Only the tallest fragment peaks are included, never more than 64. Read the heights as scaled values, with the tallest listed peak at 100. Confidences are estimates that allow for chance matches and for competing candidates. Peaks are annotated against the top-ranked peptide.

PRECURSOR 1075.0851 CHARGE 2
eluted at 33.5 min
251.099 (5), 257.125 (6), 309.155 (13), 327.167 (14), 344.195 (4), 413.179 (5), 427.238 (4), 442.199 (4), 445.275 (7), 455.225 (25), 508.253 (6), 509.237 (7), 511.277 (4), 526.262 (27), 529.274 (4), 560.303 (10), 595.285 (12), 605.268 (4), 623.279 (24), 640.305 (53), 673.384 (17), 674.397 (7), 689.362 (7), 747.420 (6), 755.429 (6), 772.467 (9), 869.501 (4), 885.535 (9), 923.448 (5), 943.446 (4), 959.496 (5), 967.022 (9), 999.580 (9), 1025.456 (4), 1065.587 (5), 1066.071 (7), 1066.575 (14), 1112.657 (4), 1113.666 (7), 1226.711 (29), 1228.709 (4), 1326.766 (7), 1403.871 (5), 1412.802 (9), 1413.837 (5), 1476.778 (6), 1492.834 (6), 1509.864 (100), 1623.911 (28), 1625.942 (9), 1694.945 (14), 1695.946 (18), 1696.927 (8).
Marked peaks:
- 445.275: y4
- 560.303: y5
- 673.384: y6
- 772.467: y7
- 885.535: y8
- 999.580: y9
- 1112.657: y10
- 1226.711: y11
- 1412.802: y13
- 1509.864: y14
- 755.429: y14^2
- 1623.911: y15
- 1694.945: y16
- 327.167: b3
- 455.225: b4
- 526.262: b5
- 640.305: b6
- 923.448: b9
- 1476.778: b14
- 1492.834: y14-17
- 967.022: y18-18^2
- 309.155: b3-18
- 508.253: b5-18
- 509.237: b5-17
- 623.279: b6-17
- 1066.071: p-18^2
- 1066.575: p-17^2
- 257.125: internal-QQ
- 1695.946: y16+i
Peptide call: PTQQANPSVNLNLVLDQVAK (almost certain, 99%)
Elemental formula: C93H157N27O31; Intensity explained: 79%; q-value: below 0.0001; Protein match: Transcription termination/antitermination protein NusA (nusA, A0AAE6KRH6); Protein's organism: Myxococcus xanthus; Measured neutral mass: 2148.156 Da; Residues whose order the peaks leave open: P1-Q3, S8-V9, Q17-K20

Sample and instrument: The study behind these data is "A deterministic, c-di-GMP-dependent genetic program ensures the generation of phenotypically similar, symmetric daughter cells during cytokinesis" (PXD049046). The sample analysed here came from Myxococcus xanthus. Sample details: material: cells; treatment: biotin 100 µM and cephalexin 35 µg/ml; time: 4 h; medium: 1% CTT liquid medium; extract: streptavidin enrichment of biotinylated proteins, on-bead tryptic digest. Enzyme: trypsin. Instrument and fragmentation method: Orbitrap Exploris 480, HCD.